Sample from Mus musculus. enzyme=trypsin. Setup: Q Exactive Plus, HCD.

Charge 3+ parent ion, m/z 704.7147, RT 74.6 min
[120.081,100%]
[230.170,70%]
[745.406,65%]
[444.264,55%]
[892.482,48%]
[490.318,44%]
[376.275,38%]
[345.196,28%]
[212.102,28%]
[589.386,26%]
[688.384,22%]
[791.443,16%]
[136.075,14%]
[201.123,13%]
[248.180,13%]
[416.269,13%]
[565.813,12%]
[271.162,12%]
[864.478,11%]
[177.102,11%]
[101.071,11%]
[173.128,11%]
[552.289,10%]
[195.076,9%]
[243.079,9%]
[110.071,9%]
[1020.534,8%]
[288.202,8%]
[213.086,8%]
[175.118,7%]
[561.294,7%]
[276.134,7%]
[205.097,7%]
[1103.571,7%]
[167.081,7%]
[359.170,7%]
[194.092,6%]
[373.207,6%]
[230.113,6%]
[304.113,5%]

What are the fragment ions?
376.28  y1 +K[+229.1629]
490.32  y2 +N
589.39  y3 +V
791.44  y5 +SD
345.20  b1 +[+229.1629]-D
444.26  b2 +V
688.38  b4 +PF
745.41  b5 +G
892.48  b6 +F
1020.53  b7 +Q
1103.57  b8-H2O
416.27  a2
864.48  a6
173.13  TV-CO internal
177.10  FG-CO internal
201.12  TV internal
205.10  FG internal
212.10  QT-H2O internal
230.11  QT internal
276.13  FQ internal
304.11  TSD internal
101.07  imm Q
120.08  imm F
230.17  cleaved tag

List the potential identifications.
[+229.1629]-DVPFGFQTVTSDVNK[+229.1629]
Match confidence: 0.99
Other contenders: none found